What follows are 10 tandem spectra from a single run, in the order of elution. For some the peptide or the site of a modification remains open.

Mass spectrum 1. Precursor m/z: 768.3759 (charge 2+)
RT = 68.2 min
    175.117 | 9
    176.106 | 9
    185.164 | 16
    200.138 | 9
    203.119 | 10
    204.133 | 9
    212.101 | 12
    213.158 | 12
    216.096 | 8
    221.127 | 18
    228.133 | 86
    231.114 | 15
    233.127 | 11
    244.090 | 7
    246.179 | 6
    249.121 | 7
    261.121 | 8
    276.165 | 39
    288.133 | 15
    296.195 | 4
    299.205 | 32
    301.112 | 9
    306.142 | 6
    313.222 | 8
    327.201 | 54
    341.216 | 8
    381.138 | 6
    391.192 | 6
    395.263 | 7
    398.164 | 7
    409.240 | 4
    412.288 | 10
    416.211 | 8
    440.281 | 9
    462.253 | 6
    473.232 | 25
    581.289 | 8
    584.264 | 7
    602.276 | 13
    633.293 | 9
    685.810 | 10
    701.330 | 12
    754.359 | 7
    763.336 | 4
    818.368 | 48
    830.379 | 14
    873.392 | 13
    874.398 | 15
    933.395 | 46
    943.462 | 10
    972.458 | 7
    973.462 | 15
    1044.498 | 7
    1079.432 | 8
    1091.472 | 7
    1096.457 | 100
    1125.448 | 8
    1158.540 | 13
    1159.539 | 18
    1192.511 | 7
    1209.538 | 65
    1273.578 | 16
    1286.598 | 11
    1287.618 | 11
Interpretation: FTGANTLEVEGPDGK isolated at M+1
Estimated probability: 99%
PTMs: none
Interpreted peaks:
    175.117 | 9 unassigned
    176.106 | 9 unassigned
    185.164 | 16 unassigned
    200.138 | 9 unassigned
    203.119 | 10 unassigned
    204.133 | 9 y2
    212.101 | 12 unassigned
    213.158 | 12 unassigned
    216.096 | 8 unassigned
    221.127 | 18 a2
    228.133 | 86 unassigned
    231.114 | 15 b2-H2O
    233.127 | 11 unassigned
    244.090 | 7 unassigned
    246.179 | 6 unassigned
    249.121 | 7 b2
    261.121 | 8 unassigned
    276.165 | 39 unassigned
    288.133 | 15 b3-H2O
    296.195 | 4 unassigned
    299.205 | 32 unassigned
    301.112 | 9 unassigned
    306.142 | 6 b3
    313.222 | 8 unassigned
    327.201 | 54 unassigned
    341.216 | 8 unassigned
    381.138 | 6 unassigned
    391.192 | 6 unassigned
    395.263 | 7 unassigned
    398.164 | 7 unassigned
    409.240 | 4 unassigned
    412.288 | 10 unassigned
    416.211 | 8 y4
    440.281 | 9 unassigned
    462.253 | 6 unassigned
    473.232 | 25 y5
    581.289 | 8 unassigned
    584.264 | 7 y6-H2O
    602.276 | 13 y6
    633.293 | 9 unassigned
    685.810 | 10 y14-NH3^2
    701.330 | 12 unassigned
    754.359 | 7 unassigned
    763.336 | 4 unassigned
    818.368 | 48 unassigned
    830.379 | 14 y8
    873.392 | 13 unassigned
    874.398 | 15 unassigned
    933.395 | 46 unassigned
    943.462 | 10 y9
    972.458 | 7 unassigned
    973.462 | 15 unassigned
    1044.498 | 7 b10-H2O
    1079.432 | 8 unassigned
    1091.472 | 7 unassigned
    1096.457 | 100 unassigned
    1125.448 | 8 unassigned
    1158.540 | 13 y11
    1159.539 | 18 y11 iso1
    1192.511 | 7 unassigned
    1209.538 | 65 unassigned
    1273.578 | 16 unassigned
    1286.598 | 11 y13
    1287.618 | 11 unassigned

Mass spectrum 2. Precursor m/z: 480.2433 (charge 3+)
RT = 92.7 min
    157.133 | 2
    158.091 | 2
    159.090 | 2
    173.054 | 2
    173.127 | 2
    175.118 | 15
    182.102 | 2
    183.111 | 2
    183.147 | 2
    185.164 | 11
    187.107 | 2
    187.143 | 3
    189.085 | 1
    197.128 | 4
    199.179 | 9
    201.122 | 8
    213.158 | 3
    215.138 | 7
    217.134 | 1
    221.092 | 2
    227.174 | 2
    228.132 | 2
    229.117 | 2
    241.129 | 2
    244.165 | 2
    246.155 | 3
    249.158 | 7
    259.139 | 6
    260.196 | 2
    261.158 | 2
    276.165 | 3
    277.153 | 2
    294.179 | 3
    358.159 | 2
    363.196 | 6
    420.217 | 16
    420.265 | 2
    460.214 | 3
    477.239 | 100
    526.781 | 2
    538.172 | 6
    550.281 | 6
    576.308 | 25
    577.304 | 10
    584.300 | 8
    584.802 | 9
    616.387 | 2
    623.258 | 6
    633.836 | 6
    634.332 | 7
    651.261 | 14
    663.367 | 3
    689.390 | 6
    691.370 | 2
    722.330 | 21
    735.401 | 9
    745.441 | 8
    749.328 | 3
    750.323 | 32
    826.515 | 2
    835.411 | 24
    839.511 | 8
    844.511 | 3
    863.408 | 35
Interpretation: GDVDEVILVGGSTR, carrying a sodium ion in place of a proton (+21.982 Da) at an undetermined site
Estimated probability: 90%
Interpreted peaks:
    157.133 | 2 unassigned
    158.091 | 2 y1-NH3
    159.090 | 2 unassigned
    173.054 | 2 b2
    173.127 | 2 unassigned
    175.118 | 15 y1
    182.102 | 2 y3^2
    183.111 | 2 unassigned
    183.147 | 2 unassigned
    185.164 | 11 internal-VI-CO
    187.107 | 2 unassigned
    187.143 | 3 unassigned
    189.085 | 1 internal-ST
    197.128 | 4 unassigned
    199.179 | 9 internal-IL-CO
    201.122 | 8 unassigned
    213.158 | 3 internal-VI
    215.138 | 7 unassigned
    217.134 | 1 unassigned
    221.092 | 2 unassigned
    227.174 | 2 internal-IL
    228.132 | 2 unassigned
    229.117 | 2 unassigned
    241.129 | 2 unassigned
    244.165 | 2 unassigned
    246.155 | 3 unassigned
    249.158 | 7 unassigned
    259.139 | 6 y2-NH3
    260.196 | 2 unassigned
    261.158 | 2 unassigned
    276.165 | 3 y2
    277.153 | 2 unassigned
    294.179 | 3 unassigned
    358.159 | 2 unassigned
    363.196 | 6 y3
    420.217 | 16 y4
    420.265 | 2 unassigned
    460.214 | 3 y5-NH3
    477.239 | 100 y5
    526.781 | 2 y10^2
    538.172 | 6 b5
    550.281 | 6 unassigned
    576.308 | 25 y6
    577.304 | 10 unassigned
    584.300 | 8 y11^2
    584.802 | 9 y11^2 iso1
    616.387 | 2 unassigned
    623.258 | 6 unassigned
    633.836 | 6 y12^2
    634.332 | 7 y12^2 iso1
    651.261 | 14 unassigned
    663.367 | 3 unassigned
    689.390 | 6 y7
    691.370 | 2 unassigned
    722.330 | 21 a7
    735.401 | 9 unassigned
    745.441 | 8 unassigned
    749.328 | 3 unassigned
    750.323 | 32 b7
    826.515 | 2 unassigned
    835.411 | 24 a8
    839.511 | 8 unassigned
    844.511 | 3 unassigned
    863.408 | 35 b8

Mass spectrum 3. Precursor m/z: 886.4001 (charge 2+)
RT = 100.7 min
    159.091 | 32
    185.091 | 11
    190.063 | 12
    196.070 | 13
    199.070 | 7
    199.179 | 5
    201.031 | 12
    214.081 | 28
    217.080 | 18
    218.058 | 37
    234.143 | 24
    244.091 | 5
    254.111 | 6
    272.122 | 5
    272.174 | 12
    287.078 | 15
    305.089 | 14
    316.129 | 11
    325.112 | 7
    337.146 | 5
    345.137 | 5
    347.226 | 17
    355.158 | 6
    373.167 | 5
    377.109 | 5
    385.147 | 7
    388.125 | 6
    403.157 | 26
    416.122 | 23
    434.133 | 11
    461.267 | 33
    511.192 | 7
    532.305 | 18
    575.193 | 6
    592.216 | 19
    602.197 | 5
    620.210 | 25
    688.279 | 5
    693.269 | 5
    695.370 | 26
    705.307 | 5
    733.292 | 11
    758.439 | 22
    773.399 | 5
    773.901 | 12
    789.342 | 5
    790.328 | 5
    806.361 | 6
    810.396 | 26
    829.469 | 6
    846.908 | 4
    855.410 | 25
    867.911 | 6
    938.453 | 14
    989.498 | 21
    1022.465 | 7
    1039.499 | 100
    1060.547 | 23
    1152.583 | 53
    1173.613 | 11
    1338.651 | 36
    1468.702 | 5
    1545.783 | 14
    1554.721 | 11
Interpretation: GE[Methyl]MQC[Carbamidomethyl]IGATTLEEYR
Estimated probability: 35%
Interpreted peaks:
    159.091 | 32 unassigned
    185.091 | 11 unassigned
    190.063 | 12 unassigned
    196.070 | 13 unassigned
    199.070 | 7 unassigned
    199.179 | 5 unassigned
    201.031 | 12 unassigned
    214.081 | 28 unassigned
    217.080 | 18 unassigned
    218.058 | 37 unassigned
    234.143 | 24 unassigned
    244.091 | 5 unassigned
    254.111 | 6 unassigned
    272.122 | 5 unassigned
    272.174 | 12 unassigned
    287.078 | 15 unassigned
    305.089 | 14 unassigned
    316.129 | 11 unassigned
    325.112 | 7 unassigned
    337.146 | 5 unassigned
    345.137 | 5 unassigned
    347.226 | 17 unassigned
    355.158 | 6 unassigned
    373.167 | 5 unassigned
    377.109 | 5 unassigned
    385.147 | 7 unassigned
    388.125 | 6 unassigned
    403.157 | 26 unassigned
    416.122 | 23 unassigned
    434.133 | 11 unassigned
    461.267 | 33 unassigned
    511.192 | 7 unassigned
    532.305 | 18 unassigned
    575.193 | 6 unassigned
    592.216 | 19 a5
    602.197 | 5 b5-H2O
    620.210 | 25 b5
    688.279 | 5 unassigned
    693.269 | 5 unassigned
    695.370 | 26 unassigned
    705.307 | 5 unassigned
    733.292 | 11 b6
    758.439 | 22 unassigned
    773.399 | 5 unassigned
    773.901 | 12 unassigned
    789.342 | 5 unassigned
    790.328 | 5 b7
    806.361 | 6 unassigned
    810.396 | 26 y6
    829.469 | 6 unassigned
    846.908 | 4 unassigned
    855.410 | 25 unassigned
    867.911 | 6 unassigned
    938.453 | 14 unassigned
    989.498 | 21 unassigned
    1022.465 | 7 y9-NH3
    1039.499 | 100 y9
    1060.547 | 23 unassigned
    1152.583 | 53 y10
    1173.613 | 11 unassigned
    1338.651 | 36 unassigned
    1468.702 | 5 unassigned
    1545.783 | 14 unassigned
    1554.721 | 11 unassigned

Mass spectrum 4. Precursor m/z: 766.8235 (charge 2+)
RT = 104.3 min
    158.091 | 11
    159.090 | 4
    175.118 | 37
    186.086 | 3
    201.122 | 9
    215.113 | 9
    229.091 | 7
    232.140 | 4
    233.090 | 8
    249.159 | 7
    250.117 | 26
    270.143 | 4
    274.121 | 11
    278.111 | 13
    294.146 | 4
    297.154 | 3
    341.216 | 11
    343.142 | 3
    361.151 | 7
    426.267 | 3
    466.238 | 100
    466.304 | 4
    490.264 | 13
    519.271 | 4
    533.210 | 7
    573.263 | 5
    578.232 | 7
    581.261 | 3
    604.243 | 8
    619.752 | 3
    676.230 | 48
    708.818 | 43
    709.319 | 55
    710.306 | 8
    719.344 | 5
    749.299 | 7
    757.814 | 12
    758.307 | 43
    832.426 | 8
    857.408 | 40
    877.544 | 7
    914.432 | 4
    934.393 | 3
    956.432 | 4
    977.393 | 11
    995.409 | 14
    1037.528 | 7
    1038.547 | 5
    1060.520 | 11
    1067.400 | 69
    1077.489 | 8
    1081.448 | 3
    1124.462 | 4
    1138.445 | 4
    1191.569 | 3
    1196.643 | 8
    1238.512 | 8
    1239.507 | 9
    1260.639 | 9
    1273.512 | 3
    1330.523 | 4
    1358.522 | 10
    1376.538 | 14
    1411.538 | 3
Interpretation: NYNFDLYDAYGR and a sodium ion in place of a proton (+21.982 Da), position not fixed by the fragments
Estimated probability: 90%
Interpreted peaks:
    158.091 | 11 y1-NH3
    159.090 | 4 unassigned
    175.118 | 37 y1
    186.086 | 3 unassigned
    201.122 | 9 unassigned
    215.113 | 9 y2-NH3
    229.091 | 7 unassigned
    232.140 | 4 y2
    233.090 | 8 unassigned
    249.159 | 7 unassigned
    250.117 | 26 a2
    270.143 | 4 unassigned
    274.121 | 11 unassigned
    278.111 | 13 b2
    294.146 | 4 unassigned
    297.154 | 3 unassigned
    341.216 | 11 unassigned
    343.142 | 3 unassigned
    361.151 | 7 unassigned
    426.267 | 3 unassigned
    466.238 | 100 y4
    466.304 | 4 unassigned
    490.264 | 13 unassigned
    519.271 | 4 unassigned
    533.210 | 7 unassigned
    573.263 | 5 unassigned
    578.232 | 7 unassigned
    581.261 | 3 y5
    604.243 | 8 unassigned
    619.752 | 3 y10-NH3^2
    676.230 | 48 b5
    708.818 | 43 unassigned
    709.319 | 55 unassigned
    710.306 | 8 unassigned
    719.344 | 5 unassigned
    749.299 | 7 unassigned
    757.814 | 12 prec-H2O^2
    758.307 | 43 prec-NH3^2
    832.426 | 8 unassigned
    857.408 | 40 y7
    877.544 | 7 unassigned
    914.432 | 4 unassigned
    934.393 | 3 unassigned
    956.432 | 4 unassigned
    977.393 | 11 y8-NH3
    995.409 | 14 unassigned
    1037.528 | 7 unassigned
    1038.547 | 5 unassigned
    1060.520 | 11 unassigned
    1067.400 | 69 b8
    1077.489 | 8 unassigned
    1081.448 | 3 unassigned
    1124.462 | 4 y9-NH3
    1138.445 | 4 b9
    1191.569 | 3 unassigned
    1196.643 | 8 unassigned
    1238.512 | 8 y10-NH3
    1239.507 | 9 y10-NH3 iso1
    1260.639 | 9 unassigned
    1273.512 | 3 unassigned
    1330.523 | 4 a11
    1358.522 | 10 b11
    1376.538 | 14 unassigned
    1411.538 | 3 unassigned

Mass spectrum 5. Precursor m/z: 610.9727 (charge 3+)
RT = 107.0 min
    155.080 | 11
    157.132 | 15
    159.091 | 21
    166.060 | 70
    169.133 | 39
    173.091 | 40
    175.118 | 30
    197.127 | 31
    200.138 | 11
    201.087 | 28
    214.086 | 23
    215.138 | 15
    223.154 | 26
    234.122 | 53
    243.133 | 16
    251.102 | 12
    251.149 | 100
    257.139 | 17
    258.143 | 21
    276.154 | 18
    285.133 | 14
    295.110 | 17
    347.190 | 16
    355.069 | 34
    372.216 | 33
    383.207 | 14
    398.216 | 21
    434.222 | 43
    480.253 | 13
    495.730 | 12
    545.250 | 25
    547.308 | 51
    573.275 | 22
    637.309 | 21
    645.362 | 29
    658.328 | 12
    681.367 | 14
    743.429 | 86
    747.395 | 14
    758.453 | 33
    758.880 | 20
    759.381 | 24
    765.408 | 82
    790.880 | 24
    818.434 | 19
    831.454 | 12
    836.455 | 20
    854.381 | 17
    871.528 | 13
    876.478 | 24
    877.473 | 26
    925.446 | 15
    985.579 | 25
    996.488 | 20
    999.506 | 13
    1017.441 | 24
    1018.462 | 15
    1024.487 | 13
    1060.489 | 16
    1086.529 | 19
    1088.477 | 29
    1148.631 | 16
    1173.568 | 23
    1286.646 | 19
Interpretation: unknown

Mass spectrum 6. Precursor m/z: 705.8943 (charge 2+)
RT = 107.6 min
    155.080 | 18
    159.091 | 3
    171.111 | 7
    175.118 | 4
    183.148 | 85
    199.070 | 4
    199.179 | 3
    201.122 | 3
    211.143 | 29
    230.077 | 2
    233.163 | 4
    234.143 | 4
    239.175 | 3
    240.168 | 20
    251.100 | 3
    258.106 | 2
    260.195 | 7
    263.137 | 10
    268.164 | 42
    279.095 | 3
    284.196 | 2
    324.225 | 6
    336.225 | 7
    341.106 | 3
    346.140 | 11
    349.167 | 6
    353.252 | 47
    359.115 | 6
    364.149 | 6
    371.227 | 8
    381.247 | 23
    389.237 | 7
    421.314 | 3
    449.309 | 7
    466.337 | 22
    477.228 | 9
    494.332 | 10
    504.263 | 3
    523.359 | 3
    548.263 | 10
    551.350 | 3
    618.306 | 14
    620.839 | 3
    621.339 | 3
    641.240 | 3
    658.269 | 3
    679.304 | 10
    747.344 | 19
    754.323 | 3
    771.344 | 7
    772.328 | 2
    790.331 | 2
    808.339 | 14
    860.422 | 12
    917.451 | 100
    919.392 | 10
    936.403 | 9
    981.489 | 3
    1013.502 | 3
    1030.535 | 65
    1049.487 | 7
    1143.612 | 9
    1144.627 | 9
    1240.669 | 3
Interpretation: GLPLLAPMSEVAGR
Estimated probability: 60%
Interpreted peaks:
    155.080 | 18 unassigned
    159.091 | 3 unassigned
    171.111 | 7 b2
    175.118 | 4 y1
    183.148 | 85 unassigned
    199.070 | 4 unassigned
    199.179 | 3 unassigned
    201.122 | 3 unassigned
    211.143 | 29 unassigned
    230.077 | 2 unassigned
    233.163 | 4 unassigned
    234.143 | 4 unassigned
    239.175 | 3 unassigned
    240.168 | 20 a3
    251.100 | 3 unassigned
    258.106 | 2 unassigned
    260.195 | 7 unassigned
    263.137 | 10 unassigned
    268.164 | 42 b3
    279.095 | 3 unassigned
    284.196 | 2 unassigned
    324.225 | 6 internal-LPL
    336.225 | 7 unassigned
    341.106 | 3 unassigned
    346.140 | 11 unassigned
    349.167 | 6 unassigned
    353.252 | 47 a4
    359.115 | 6 unassigned
    364.149 | 6 unassigned
    371.227 | 8 unassigned
    381.247 | 23 b4
    389.237 | 7 unassigned
    421.314 | 3 unassigned
    449.309 | 7 unassigned
    466.337 | 22 a5
    477.228 | 9 unassigned
    494.332 | 10 b5
    504.263 | 3 unassigned
    523.359 | 3 unassigned
    548.263 | 10 unassigned
    551.350 | 3 unassigned
    618.306 | 14 unassigned
    620.839 | 3 y12^2
    621.339 | 3 y12^2 iso1
    641.240 | 3 unassigned
    658.269 | 3 unassigned
    679.304 | 10 unassigned
    747.344 | 19 unassigned
    754.323 | 3 unassigned
    771.344 | 7 unassigned
    772.328 | 2 unassigned
    790.331 | 2 unassigned
    808.339 | 14 unassigned
    860.422 | 12 unassigned
    917.451 | 100 y9
    919.392 | 10 unassigned
    936.403 | 9 unassigned
    981.489 | 3 unassigned
    1013.502 | 3 y10-NH3
    1030.535 | 65 y10
    1049.487 | 7 unassigned
    1143.612 | 9 y11
    1144.627 | 9 unassigned
    1240.669 | 3 y12

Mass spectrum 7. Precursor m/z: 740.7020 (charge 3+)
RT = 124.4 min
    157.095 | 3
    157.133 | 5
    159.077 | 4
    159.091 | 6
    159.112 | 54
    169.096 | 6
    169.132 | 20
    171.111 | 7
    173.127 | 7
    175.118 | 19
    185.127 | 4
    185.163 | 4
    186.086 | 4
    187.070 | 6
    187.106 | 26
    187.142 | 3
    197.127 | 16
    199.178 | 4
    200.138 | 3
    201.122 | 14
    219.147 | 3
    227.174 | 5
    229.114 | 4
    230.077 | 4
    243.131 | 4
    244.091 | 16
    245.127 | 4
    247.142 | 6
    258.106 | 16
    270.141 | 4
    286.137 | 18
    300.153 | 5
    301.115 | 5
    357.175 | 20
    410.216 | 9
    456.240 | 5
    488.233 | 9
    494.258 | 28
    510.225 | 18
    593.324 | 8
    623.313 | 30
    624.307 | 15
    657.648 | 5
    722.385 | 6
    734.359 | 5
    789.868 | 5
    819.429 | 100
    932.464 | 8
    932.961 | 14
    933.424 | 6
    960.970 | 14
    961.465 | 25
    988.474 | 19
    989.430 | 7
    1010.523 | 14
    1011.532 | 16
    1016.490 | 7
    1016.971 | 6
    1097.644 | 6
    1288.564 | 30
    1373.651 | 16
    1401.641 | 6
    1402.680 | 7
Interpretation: DAIGPAIDAAANEGIPVIGYDR, carrying a sodium ion in place of a proton (+21.982 Da) at an undetermined site
Estimated probability: 40%
Interpreted peaks:
    157.095 | 3 unassigned
    157.133 | 5 unassigned
    159.077 | 4 a2
    159.091 | 6 unassigned
    159.112 | 54 unassigned
    169.096 | 6 unassigned
    169.132 | 20 unassigned
    171.111 | 7 unassigned
    173.127 | 7 unassigned
    175.118 | 19 y1
    185.127 | 4 unassigned
    185.163 | 4 unassigned
    186.086 | 4 unassigned
    187.070 | 6 b2
    187.106 | 26 unassigned
    187.142 | 3 unassigned
    197.127 | 16 unassigned
    199.178 | 4 unassigned
    200.138 | 3 unassigned
    201.122 | 14 unassigned
    219.147 | 3 unassigned
    227.174 | 5 unassigned
    229.114 | 4 unassigned
    230.077 | 4 unassigned
    243.131 | 4 unassigned
    244.091 | 16 unassigned
    245.127 | 4 unassigned
    247.142 | 6 unassigned
    258.106 | 16 internal-DAA
    270.141 | 4 unassigned
    286.137 | 18 unassigned
    300.153 | 5 b3
    301.115 | 5 unassigned
    357.175 | 20 b4
    410.216 | 9 y7^2
    456.240 | 5 unassigned
    488.233 | 9 unassigned
    494.258 | 28 unassigned
    510.225 | 18 y4
    593.324 | 8 unassigned
    623.313 | 30 y5
    624.307 | 15 unassigned
    657.648 | 5 unassigned
    722.385 | 6 y6
    734.359 | 5 y14^2
    789.868 | 5 unassigned
    819.429 | 100 y7
    932.464 | 8 y18^2
    932.961 | 14 y18^2 iso1
    933.424 | 6 unassigned
    960.970 | 14 y19^2
    961.465 | 25 y19^2 iso1
    988.474 | 19 unassigned
    989.430 | 7 unassigned
    1010.523 | 14 unassigned
    1011.532 | 16 unassigned
    1016.490 | 7 unassigned
    1016.971 | 6 unassigned
    1097.644 | 6 unassigned
    1288.564 | 30 b14
    1373.651 | 16 a15
    1401.641 | 6 b15
    1402.680 | 7 unassigned

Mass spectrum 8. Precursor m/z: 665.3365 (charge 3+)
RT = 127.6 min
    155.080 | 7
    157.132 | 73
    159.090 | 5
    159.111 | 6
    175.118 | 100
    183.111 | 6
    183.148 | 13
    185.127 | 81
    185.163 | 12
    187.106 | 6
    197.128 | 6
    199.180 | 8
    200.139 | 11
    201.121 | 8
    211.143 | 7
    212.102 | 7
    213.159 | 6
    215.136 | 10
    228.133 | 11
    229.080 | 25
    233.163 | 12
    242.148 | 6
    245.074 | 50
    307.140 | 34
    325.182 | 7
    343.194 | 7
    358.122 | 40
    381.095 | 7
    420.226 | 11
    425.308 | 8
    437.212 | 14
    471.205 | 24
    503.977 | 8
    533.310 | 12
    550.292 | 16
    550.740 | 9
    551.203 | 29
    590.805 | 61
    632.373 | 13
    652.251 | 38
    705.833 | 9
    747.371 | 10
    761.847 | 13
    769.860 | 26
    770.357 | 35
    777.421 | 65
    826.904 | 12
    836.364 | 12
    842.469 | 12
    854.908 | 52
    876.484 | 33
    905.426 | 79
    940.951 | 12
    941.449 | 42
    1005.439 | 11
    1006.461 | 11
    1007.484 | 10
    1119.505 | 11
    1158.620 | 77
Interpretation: LATGIENDPGQVINIFDR plus a sodium ion in place of a proton (+21.982 Da), site not determined
Estimated probability: 90%
Interpreted peaks:
    155.080 | 7 internal-PG
    157.132 | 73 a2
    159.090 | 5 unassigned
    159.111 | 6 unassigned
    175.118 | 100 y1
    183.111 | 6 unassigned
    183.148 | 13 unassigned
    185.127 | 81 b2
    185.163 | 12 internal-VI-CO
    187.106 | 6 unassigned
    197.128 | 6 unassigned
    199.180 | 8 unassigned
    200.139 | 11 internal-QV-CO
    201.121 | 8 unassigned
    211.143 | 7 unassigned
    212.102 | 7 unassigned
    213.159 | 6 internal-VI
    215.136 | 10 unassigned
    228.133 | 11 internal-QV
    229.080 | 25 unassigned
    233.163 | 12 unassigned
    242.148 | 6 unassigned
    245.074 | 50 unassigned
    307.140 | 34 unassigned
    325.182 | 7 b4-H2O
    343.194 | 7 b4
    358.122 | 40 unassigned
    381.095 | 7 internal-E[Cation:Na]ND
    420.226 | 11 unassigned
    425.308 | 8 unassigned
    437.212 | 14 y3
    471.205 | 24 unassigned
    503.977 | 8 unassigned
    533.310 | 12 unassigned
    550.292 | 16 y4
    550.740 | 9 unassigned
    551.203 | 29 unassigned
    590.805 | 61 unassigned
    632.373 | 13 unassigned
    652.251 | 38 unassigned
    705.833 | 9 unassigned
    747.371 | 10 unassigned
    761.847 | 13 unassigned
    769.860 | 26 y13^2
    770.357 | 35 y13^2 iso1
    777.421 | 65 y6
    826.904 | 12 unassigned
    836.364 | 12 b8
    842.469 | 12 unassigned
    854.908 | 52 y15^2
    876.484 | 33 y7
    905.426 | 79 y16^2
    940.951 | 12 y17^2
    941.449 | 42 unassigned
    1005.439 | 11 unassigned
    1006.461 | 11 unassigned
    1007.484 | 10 unassigned
    1119.505 | 11 unassigned
    1158.620 | 77 y10

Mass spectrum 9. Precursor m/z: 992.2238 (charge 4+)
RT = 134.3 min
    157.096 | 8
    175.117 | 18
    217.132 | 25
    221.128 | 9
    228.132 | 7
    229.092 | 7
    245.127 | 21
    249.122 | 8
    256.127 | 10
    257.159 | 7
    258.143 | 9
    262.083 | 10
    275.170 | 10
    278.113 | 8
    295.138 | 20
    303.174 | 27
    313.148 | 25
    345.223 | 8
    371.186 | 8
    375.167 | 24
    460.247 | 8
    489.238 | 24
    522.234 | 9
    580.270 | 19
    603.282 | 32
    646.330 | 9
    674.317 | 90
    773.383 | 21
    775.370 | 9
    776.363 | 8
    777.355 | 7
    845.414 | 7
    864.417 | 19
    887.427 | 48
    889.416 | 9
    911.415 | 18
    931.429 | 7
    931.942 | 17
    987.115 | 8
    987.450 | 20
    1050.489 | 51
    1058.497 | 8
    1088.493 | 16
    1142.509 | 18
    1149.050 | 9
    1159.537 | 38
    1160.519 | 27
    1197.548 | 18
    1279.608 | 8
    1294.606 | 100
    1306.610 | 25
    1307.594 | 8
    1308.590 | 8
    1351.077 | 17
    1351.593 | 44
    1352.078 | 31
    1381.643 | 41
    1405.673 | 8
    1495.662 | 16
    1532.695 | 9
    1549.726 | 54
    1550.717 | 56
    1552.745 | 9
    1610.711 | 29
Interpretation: no confident match

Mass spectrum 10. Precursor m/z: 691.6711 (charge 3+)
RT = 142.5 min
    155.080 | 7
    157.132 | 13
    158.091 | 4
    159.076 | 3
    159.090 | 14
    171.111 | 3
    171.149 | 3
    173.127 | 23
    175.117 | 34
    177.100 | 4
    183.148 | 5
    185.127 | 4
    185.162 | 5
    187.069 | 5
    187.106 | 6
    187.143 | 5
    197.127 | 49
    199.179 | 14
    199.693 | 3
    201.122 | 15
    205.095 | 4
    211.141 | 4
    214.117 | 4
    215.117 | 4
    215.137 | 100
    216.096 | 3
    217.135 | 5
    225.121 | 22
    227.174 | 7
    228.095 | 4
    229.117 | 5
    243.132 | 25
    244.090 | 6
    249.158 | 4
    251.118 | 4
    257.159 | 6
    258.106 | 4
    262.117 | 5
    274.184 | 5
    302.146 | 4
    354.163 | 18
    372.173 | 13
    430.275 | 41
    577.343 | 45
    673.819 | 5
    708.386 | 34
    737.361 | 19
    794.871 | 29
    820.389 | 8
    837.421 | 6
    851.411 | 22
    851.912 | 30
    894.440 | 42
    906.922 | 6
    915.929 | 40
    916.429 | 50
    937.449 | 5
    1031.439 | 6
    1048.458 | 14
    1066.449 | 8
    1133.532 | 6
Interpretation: EIELDQASGTLGEMFGVVR with a sodium ion in place of a proton (+21.982 Da); the site is not settled
Estimated probability: 90%
Interpreted peaks:
    155.080 | 7 unassigned
    157.132 | 13 unassigned
    158.091 | 4 y1-NH3
    159.076 | 3 internal-AS
    159.090 | 14 unassigned
    171.111 | 3 internal-LG
    171.149 | 3 unassigned
    173.127 | 23 unassigned
    175.117 | 34 y1
    177.100 | 4 internal-FG-CO
    183.148 | 5 unassigned
    185.127 | 4 unassigned
    185.162 | 5 unassigned
    187.069 | 5 internal-GE
    187.106 | 6 unassigned
    187.143 | 5 unassigned
    197.127 | 49 unassigned
    199.179 | 14 unassigned
    199.693 | 3 unassigned
    201.122 | 15 unassigned
    205.095 | 4 internal-FG
    211.141 | 4 unassigned
    214.117 | 4 unassigned
    215.117 | 4 unassigned
    215.137 | 100 a2
    216.096 | 3 internal-ASG
    217.135 | 5 unassigned
    225.121 | 22 b2-H2O
    227.174 | 7 unassigned
    228.095 | 4 unassigned
    229.117 | 5 unassigned
    243.132 | 25 b2
    244.090 | 6 unassigned
    249.158 | 4 unassigned
    251.118 | 4 unassigned
    257.159 | 6 y2-NH3
    258.106 | 4 unassigned
    262.117 | 5 unassigned
    274.184 | 5 y2
    302.146 | 4 unassigned
    354.163 | 18 b3-H2O
    372.173 | 13 b3
    430.275 | 41 y4
    577.343 | 45 y5
    673.819 | 5 unassigned
    708.386 | 34 y6
    737.361 | 19 unassigned
    794.871 | 29 y15^2
    820.389 | 8 y7-NH3
    837.421 | 6 y7
    851.411 | 22 y16^2
    851.912 | 30 y16^2 iso1
    894.440 | 42 y8
    906.922 | 6 y17-H2O^2
    915.929 | 40 y17^2
    916.429 | 50 y17^2 iso1
    937.449 | 5 unassigned
    1031.439 | 6 unassigned
    1048.458 | 14 b10-H2O
    1066.449 | 8 b10
    1133.532 | 6 unassigned

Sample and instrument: Protein cleavage by trypsin. The instrument was Q Exactive.